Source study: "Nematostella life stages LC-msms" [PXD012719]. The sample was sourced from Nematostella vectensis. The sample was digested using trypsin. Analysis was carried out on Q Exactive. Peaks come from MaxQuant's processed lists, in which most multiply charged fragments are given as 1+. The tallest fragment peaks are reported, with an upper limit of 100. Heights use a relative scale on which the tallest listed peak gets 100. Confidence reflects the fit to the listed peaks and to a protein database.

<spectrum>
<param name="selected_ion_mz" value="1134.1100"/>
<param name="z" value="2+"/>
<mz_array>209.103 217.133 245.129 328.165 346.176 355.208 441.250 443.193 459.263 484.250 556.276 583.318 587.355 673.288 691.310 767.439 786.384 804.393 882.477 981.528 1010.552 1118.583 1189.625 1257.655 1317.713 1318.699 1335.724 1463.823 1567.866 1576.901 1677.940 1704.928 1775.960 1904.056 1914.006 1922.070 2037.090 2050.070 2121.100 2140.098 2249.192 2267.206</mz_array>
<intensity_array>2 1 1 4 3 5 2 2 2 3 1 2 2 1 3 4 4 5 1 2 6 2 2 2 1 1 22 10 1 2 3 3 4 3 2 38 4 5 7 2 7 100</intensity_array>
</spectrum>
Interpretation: VMDPFTIKPLDKDAIVEHAK (0.99)
PTMs: none
Precursor mass error: +1.0 ppm
Matched intensity: 89%
Bonds covered: 14 of 19
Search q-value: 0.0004
Source protein: transketolase (NEMVEDRAFT_v1g162417, A7RT86)
Protein positions: 535-554
Organism: Nematostella vectensis
Neutral mass: 2266.205 Da
Peaks accounted for: [(209.103, "int(HA)"), (217.133, "int(PF-28)"), (245.129, "int(PF)"), (328.165, "int(PFT-18)"), (346.176, "int(PFT)"), (355.208, "y3"), (443.193, "b4"), (459.263, "int(PFTI)"), (484.250, "y4"), (583.318, "y5"), (587.355, "int(PFTIK)"), (691.310, "b6"), (767.439, "y7"), (786.384, "b7-18"), (804.393, "b7"), (1010.552, "y9"), (1257.655, "b11"), (1317.713, "y12-18"), (1318.699, "y12-17"), (1335.724, "y12"), (1463.823, "y13"), (1576.901, "y14"), (1677.940, "y15"), (1904.056, "y17-18"), (1922.070, "y17"), (2037.090, "y18"), (2050.070, "b18"), (2121.100, "b19"), (2267.206, "precursor")]